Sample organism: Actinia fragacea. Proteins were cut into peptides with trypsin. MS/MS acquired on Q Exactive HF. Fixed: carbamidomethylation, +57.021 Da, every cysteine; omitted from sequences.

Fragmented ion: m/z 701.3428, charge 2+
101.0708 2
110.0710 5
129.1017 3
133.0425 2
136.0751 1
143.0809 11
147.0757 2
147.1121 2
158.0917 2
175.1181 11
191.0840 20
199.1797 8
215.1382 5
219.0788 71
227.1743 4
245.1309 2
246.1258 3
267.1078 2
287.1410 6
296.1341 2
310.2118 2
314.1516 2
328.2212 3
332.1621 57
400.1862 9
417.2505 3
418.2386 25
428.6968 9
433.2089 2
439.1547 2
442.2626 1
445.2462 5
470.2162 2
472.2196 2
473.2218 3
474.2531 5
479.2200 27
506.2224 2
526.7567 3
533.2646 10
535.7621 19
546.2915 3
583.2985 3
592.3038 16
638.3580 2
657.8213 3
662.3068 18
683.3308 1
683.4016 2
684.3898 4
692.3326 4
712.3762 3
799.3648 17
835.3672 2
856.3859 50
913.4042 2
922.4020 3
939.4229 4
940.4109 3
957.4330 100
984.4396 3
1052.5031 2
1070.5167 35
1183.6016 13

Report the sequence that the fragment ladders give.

Precursor neutral mass is 1400.671 Da (m/z 701.3428, charge state 2+).

For the y series, read from the C-terminus and start from water plus a proton (19.018):
y1 175.1181: +156.1003 = R
y(n) 418.2386: +243.1205 = a gap that fits D + K, or G + W, or R + S (order open)
y(n) 533.2646: +115.0260 = D
y(n) 662.3068: +129.0422 = E
y(n) 799.3648: +137.0580 = H
y(n) 856.3859: +57.0211 = G
y(n) 957.4330: +101.0471 = T
y(n) 1070.5167: +113.0837 = L/I
y(n) 1183.6016: +113.0849 = L/I
End of the y ladder to MH+: 218.08 = a gap that fits A + M(+15.99), or M + S (order open)

b series from the N-terminal end, starting value H+ (1.007):
b2 219.0788: +218.0715 = a gap that fits A + M(+15.99), or M + S (order open)
b3 332.1621: +113.0833 = L/I
b4 445.2462: +113.0841 = L/I
b5 546.2915: +101.0453 = T
b(n) 984.4396: +438.1481 = residues left unassigned

Result: (218.0715 Da)LLTGHED(243.1205 Da)R, incomplete where a mass is shown. Each L may be isoleucine.

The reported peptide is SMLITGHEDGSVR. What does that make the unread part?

218.0715 Da is SM, whose residues add up to 218.073.
243.1205 Da is GSV, whose residues add up to 243.122.
Calculated mass 1400.672 Da; observed 1400.671 Da.

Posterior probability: 99%
Interpreted peaks: immonium H = 110.07, y1-NH3 = 158.09, y1 = 175.12, a2 = 191.08, int. LI-CO = 199.18, int. IT = 215.14, b2 = 219.08, int. LI = 227.17, int. ML = 245.13, int. HE = 267.11, int. TGH = 296.13, int. LIT-H2O = 310.21, b3-H2O = 314.15, int. LIT = 328.22, b3 = 332.16, y7²⁺ = 400.19, a4 = 417.25, y4 = 418.24, y8²⁺ = 428.70, int. GHED = 439.15, b4 = 445.25, y9-H2O²⁺ = 470.22, y9²⁺ = 479.22, y10-H2O²⁺ = 526.76, y5 = 533.26, y10²⁺ = 535.76, b5 = 546.29, y11-H2O²⁺ = 583.30, y11²⁺ = 592.30, y12²⁺ = 657.82, y6 = 662.31, parent-H2O²⁺ = 692.33, y7 = 799.36, y8 = 856.39, y9-H2O = 939.42, y9-NH3 = 940.41, y9 = 957.43, b9 = 984.44, y10-H2O = 1052.50, y10 = 1070.52, y11 = 1183.60